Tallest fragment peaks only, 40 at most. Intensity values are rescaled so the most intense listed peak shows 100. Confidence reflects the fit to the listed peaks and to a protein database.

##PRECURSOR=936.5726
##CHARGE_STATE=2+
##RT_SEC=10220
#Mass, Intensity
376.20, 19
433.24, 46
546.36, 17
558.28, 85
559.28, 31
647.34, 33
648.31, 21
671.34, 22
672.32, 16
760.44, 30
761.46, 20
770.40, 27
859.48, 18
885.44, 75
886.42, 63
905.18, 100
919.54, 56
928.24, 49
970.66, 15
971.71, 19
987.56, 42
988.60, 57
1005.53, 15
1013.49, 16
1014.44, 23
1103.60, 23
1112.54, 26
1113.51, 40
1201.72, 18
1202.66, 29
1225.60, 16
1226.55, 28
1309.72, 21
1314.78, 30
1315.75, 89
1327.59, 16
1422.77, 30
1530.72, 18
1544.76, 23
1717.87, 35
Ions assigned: 376.20: y1 +K(tmt); 433.24: y2 +G; 546.36: y3 +I; 647.34: y4 +T; 760.44: y5 +I; 859.48: y6 +V; 987.56: y7 +Q; 1201.72: y9 +VD; 1314.78: y10 +I; 558.28: b3 +(tmt)-VND; 671.34: b4 +I; 770.40: b5 +V; 885.44: b6 +D; 1013.49: b7 +Q; 1112.54: b8 +V; 1225.60: b9 +I; 970.66: y7-NH3; 1309.72: b10-NH3; 1422.77: b11-NH3; 559.28: b3 iso1
Suggested sequence: (tmt)-VNDIVDQVITIGK(tmt)
Conf.: probable, 90%
Modified residues: a TMT 6/10/11-plex tag on the N-terminus and a TMT 6/10/11-plex tag on K13
Calculated monoisotopic mass: 1871.1134 Da
Explained intensity: 45%
Cleavages seen: 10 of 12
Source protein: Glutamate receptor 2 (GRIA2, P42262)
Location: 216-228
Protein's organism: Homo sapiens
Order not shown by the fragments: V1-D3

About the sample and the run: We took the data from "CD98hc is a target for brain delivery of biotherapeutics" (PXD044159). The sample comes from Homo sapiens. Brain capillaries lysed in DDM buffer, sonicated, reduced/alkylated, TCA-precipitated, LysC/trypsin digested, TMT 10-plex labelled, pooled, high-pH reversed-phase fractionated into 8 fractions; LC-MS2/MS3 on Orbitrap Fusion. The protease used was trypsin. The fragmentation method was CID, and the measurements were made on Orbitrap Fusion. The fragment scans are low resolution (about ±0.5 m/z).